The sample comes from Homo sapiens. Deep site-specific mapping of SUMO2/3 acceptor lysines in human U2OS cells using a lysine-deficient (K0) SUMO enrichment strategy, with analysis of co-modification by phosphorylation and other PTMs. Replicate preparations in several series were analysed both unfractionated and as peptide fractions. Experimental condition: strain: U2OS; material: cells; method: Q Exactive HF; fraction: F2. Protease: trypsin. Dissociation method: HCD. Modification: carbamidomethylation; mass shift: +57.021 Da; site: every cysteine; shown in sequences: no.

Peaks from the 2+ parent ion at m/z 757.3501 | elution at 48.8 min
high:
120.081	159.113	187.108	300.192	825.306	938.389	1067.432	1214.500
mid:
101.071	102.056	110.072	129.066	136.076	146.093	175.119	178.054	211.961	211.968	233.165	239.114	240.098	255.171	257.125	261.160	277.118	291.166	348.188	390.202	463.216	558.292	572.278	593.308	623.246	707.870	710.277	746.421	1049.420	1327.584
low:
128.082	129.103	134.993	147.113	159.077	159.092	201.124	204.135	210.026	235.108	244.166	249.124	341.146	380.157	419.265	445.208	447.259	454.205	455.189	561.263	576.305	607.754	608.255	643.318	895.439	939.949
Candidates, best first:
* SVIFELDSCN[Deamidated]GSGK	almost certain
Modifications: deamidation on N10; Monoisotopic mass: 1512.6766 Da; Precursor mass error: +6.0 ppm; Intensity explained: 71%; Bond coverage: 12 of 13; Protein: Tubulin polyglutamylase complex subunit 2 (TPGS2, Q68CL5); Residues: 142-155; Protein's organism: Homo sapiens; Precursor neutral mass: 1512.686 Da
Peak annotations:
m/z 102.056: E immonium
m/z 120.081: F immonium
m/z 129.103: y1-H2O
m/z 147.113: y1
m/z 159.113: a2
m/z 187.108: b2
m/z 204.135: y2
m/z 233.165: IF-CO internal
m/z 249.124: FE-CO internal
m/z 261.160: IF internal
m/z 277.118: FE internal
m/z 291.166: y3
m/z 300.192: b3
m/z 348.188: y4
m/z 390.202: IFE internal
m/z 419.265: a4
m/z 445.208: y5-H2O
m/z 447.259: b4
m/z 463.216: y5
m/z 558.292: b5-H2O
m/z 576.305: b5
m/z 607.754: y11²⁺
m/z 608.255: y11²⁺+i
m/z 623.246: y6
m/z 710.277: y7
m/z 825.306: y8
m/z 938.389: y9
m/z 1049.420: y10-H2O
m/z 1067.432: y10
m/z 1214.500: y11
m/z 1327.584: y12